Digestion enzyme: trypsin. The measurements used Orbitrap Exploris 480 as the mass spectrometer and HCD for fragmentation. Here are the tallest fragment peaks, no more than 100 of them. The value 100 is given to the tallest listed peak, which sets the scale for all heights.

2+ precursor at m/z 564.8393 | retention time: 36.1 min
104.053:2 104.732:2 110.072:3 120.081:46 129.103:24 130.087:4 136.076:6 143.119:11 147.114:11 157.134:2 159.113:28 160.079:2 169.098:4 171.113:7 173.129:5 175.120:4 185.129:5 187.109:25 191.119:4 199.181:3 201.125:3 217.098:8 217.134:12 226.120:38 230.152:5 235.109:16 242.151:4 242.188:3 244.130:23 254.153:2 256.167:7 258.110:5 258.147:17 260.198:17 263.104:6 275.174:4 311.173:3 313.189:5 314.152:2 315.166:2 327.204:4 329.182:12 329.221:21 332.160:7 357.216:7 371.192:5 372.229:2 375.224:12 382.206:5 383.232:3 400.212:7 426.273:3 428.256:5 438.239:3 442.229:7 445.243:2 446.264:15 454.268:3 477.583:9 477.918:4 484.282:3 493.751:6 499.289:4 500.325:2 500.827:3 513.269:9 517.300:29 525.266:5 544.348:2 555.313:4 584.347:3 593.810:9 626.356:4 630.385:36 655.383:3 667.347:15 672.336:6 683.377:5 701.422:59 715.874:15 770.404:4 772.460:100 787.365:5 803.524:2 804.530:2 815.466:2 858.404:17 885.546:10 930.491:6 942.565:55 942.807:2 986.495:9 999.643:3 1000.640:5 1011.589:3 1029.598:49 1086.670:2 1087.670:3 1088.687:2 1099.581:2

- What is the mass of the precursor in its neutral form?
  Neutral mass = 2 × (m/z − 1.00728) = 1127.664 Da.

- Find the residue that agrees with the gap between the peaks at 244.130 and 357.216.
  A gap of 113.086 fits leucine or isoleucine (L/I), residue mass 113.084.

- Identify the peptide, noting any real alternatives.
  VSGLAALAADLK (prob. 99%)

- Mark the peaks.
  y1-H2O	129.103
y1-NH3	130.087
int GL-CO	143.119
y1	147.114
int LA-CO	157.134
a2	159.113
b2-H2O	169.098
int GL	171.113
int LA	185.129
b2	187.109
b3-H2O	226.120
int GLA	242.151
y2-H2O	242.188
b3	244.130
int LAA	256.167
int AAD	258.110
int SGL	258.147
y2	260.198
int GLAA	313.189
int AALA	327.204
int SGLA	329.182
a4	329.221
b4	357.216
int LAAD	371.192
y3	375.224
b5	428.256
y4	446.264
b6	499.289
y5	517.300
y6	630.385
y7	701.422
y8	772.460
y9	885.546
y10	942.565
y11-H2O	1011.589
y11	1029.598